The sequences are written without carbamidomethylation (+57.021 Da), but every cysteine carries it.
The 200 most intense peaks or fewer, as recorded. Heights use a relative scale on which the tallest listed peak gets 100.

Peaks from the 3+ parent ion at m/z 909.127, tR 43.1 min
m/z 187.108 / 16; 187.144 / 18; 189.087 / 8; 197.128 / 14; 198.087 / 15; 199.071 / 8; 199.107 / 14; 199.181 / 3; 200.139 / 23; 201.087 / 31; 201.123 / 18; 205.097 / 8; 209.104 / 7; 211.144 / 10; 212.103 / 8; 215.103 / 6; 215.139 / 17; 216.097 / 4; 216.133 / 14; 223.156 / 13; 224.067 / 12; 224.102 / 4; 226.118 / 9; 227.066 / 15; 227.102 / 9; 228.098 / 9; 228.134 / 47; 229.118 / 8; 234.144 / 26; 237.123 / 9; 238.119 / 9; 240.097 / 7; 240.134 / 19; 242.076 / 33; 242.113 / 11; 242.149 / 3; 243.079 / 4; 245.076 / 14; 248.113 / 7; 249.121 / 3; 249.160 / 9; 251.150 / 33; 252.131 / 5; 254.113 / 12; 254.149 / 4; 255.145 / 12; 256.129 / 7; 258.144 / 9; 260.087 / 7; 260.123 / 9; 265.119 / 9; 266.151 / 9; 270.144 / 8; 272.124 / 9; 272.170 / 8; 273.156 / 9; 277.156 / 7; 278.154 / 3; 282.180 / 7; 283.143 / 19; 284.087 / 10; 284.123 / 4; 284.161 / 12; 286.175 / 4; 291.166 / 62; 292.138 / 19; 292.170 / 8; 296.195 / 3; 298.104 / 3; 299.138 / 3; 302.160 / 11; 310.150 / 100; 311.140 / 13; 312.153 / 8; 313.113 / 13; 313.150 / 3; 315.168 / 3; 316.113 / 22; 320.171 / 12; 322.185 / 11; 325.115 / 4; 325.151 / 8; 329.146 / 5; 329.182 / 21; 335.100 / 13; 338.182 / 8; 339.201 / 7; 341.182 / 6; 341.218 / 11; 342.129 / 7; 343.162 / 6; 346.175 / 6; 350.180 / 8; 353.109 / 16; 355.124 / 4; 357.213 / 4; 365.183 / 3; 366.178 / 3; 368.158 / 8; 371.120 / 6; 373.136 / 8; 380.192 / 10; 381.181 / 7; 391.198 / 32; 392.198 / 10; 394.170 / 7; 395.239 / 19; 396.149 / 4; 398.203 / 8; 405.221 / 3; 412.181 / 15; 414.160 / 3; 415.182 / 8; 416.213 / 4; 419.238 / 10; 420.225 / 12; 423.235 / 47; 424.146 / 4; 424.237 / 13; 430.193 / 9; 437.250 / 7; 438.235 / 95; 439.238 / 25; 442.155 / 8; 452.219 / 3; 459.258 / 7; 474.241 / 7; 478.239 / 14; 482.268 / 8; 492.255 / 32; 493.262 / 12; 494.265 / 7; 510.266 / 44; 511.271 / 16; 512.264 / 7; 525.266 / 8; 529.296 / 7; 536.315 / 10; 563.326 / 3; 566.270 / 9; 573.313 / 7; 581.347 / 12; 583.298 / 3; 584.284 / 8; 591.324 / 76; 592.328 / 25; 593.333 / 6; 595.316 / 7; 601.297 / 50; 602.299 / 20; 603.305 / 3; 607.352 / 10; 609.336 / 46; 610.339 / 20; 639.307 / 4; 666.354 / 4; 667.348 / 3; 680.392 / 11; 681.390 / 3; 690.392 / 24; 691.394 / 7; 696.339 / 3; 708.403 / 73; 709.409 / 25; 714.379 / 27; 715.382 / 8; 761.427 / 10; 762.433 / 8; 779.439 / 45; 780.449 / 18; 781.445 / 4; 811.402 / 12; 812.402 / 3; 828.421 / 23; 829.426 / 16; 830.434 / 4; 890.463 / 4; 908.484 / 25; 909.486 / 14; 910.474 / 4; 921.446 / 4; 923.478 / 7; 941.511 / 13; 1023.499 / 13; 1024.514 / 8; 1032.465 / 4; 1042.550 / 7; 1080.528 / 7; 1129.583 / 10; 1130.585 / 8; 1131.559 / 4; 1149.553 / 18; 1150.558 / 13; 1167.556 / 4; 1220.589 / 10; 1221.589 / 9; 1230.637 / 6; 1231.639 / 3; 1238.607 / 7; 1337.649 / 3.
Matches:
1) TAHLSVVAEDGSAVSATSTINLYFGSK	confident, 99%
Modified residues: none
Chemical formula: C119H189N31O42
Observed mass: 2724.359 Da
Fragment matches: 187.108: internal SV | 187.144: internal TI-CO | 189.087: internal TS | 197.128: internal TI-H2O | 198.087: internal GSA-H2O | 200.139: internal IN-CO | 201.087: internal AE | 201.123: internal LS | 205.097: internal FG | 209.104: internal AH | 215.139: internal TI | 216.097: internal GSA | 216.133: y2-H2O | 223.156: internal HL-CO | 227.066: internal ED-H2O | 228.134: internal IN | 234.144: y2 | 240.134: internal SAV-H2O | 242.076: internal DGS-H2O | 242.113: internal SAT-H2O | 243.079: internal DGS-H2O M+1 | 245.076: internal ED | 249.160: internal LY-CO | 251.150: internal HL | 258.144: internal SAV | 260.087: internal DGS | 260.123: internal SAT | 273.156: y3-H2O | 277.156: internal LY | 283.143: internal YF-CO | 286.175: internal SVV | 291.166: y3 | 292.138: b3-H2O | 292.170: y3 M+1 | 298.104: internal AED-H2O | 310.150: b3 | 311.140: internal YF | 315.168: internal GSAV | 316.113: internal AED | 320.171: internal HLS-H2O | 322.185: internal AHL | 329.182: internal TIN | 338.182: internal HLS | 341.218: internal INL | 357.213: internal SVVA | 368.158: internal YFG | 373.136: internal AEDG | 391.198: internal NLY | 392.198: internal NLY M+1 | 395.239: a4 | 405.221: b4-H2O | 415.182: internal VAED | 416.213: internal STIN | 420.225: y4-H2O | 423.235: b4 | 424.237: b4 M+1 | 437.250: internal HLSV | 438.235: y4 | 439.238: y4 M+1 | 482.268: a5 | 492.255: b5-H2O | 493.262: b5-H2O M+1 | 494.265: b5-H2O M+2 | 510.266: b5 | 511.271: b5 M+1 | 512.264: b10^2 | 584.284: b12^2 | 591.324: b6-H2O | 592.328: b6-H2O M+1 | 593.333: b6-H2O M+2 | 601.297: y5 | 602.299: y5 M+1 | 603.305: y5 M+2 | 609.336: b6 | 610.339: b6 M+1 | 690.392: b7-H2O | 691.394: b7-H2O M+1 | 708.403: b7 | 709.409: b7 M+1 | 714.379: y6 | 715.382: y6 M+1 | 761.427: b8-H2O | 762.433: b8-H2O M+1 | 779.439: b8 | 780.449: b8 M+1 | 781.445: b8 M+2 | 811.402: y7-NH3 | 812.402: y7-NH3 M+1 | 828.421: y7 | 829.426: y7 M+1 | 830.434: y7 M+2 | 890.463: b9-H2O | 941.511: y8 | 1023.499: b10 | 1042.550: y9 | 1080.528: b11 | 1129.583: y10 | 1130.585: y10 M+1 | 1149.553: b12-H2O | 1150.558: b12-H2O M+1 | 1167.556: b12 | 1220.589: b13-H2O | 1221.589: b13-H2O M+1 | 1230.637: y11 | 1231.639: y11 M+1 | 1238.607: b13

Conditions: Origin (species): Homo sapiens. Experimental condition: material: urinary exosomes. Precursors were fragmented using HCD.